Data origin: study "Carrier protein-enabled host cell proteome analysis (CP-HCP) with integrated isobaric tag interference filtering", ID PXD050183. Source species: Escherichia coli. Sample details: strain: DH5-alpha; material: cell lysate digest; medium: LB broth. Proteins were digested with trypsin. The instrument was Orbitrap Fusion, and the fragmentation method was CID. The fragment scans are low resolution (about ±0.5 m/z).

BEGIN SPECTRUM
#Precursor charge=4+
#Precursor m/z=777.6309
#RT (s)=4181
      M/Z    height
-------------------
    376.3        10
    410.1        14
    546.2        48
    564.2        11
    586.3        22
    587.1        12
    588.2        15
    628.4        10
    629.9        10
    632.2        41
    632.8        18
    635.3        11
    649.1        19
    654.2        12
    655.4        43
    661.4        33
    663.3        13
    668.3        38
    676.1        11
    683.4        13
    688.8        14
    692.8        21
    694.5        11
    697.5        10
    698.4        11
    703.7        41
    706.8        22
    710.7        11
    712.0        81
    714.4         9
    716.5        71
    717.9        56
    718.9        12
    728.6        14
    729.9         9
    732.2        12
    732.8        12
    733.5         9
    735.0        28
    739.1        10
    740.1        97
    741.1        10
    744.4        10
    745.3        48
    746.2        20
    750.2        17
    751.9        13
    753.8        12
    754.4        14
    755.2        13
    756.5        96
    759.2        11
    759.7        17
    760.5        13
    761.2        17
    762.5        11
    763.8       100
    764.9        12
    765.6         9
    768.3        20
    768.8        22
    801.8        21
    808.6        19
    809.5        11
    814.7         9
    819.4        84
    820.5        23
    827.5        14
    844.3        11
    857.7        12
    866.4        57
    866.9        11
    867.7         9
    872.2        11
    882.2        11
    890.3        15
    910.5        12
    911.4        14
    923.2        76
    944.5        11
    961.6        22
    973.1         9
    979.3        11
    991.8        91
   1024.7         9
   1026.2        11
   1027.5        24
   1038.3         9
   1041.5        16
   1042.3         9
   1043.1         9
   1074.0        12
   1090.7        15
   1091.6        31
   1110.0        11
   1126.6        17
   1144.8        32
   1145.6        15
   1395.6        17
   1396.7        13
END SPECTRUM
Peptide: [TMT6plex]-GNPTVEAEVHLEGGFVGMAAAPSGASTGSR and a sodium ion in place of a proton (+21.982 Da), position not fixed by the fragments
Match confidence: highly likely
Source protein: Enolase (eno, P0A6Q1)
Protein positions: 17-46
Organism: Escherichia coli
Measured neutral mass: 3106.494 Da
Annotation: 632.2: b10 2+, 635.3: y7, 661.4: y21 3+, 698.4: b5, 762.5: y17 2+, 819.4: y9, 820.5: y9 isotope, 827.5: b6, 866.4: y19 2+, 890.3: y10, 923.2: y20 2+, 944.5: b16 2+ or y11-NH3, 961.6: y11, 973.1: b17 2+, 991.8: y21 2+, 1027.5: b8, 1074.0: b19 2+, 1126.6: b9, 1144.8: b21 2+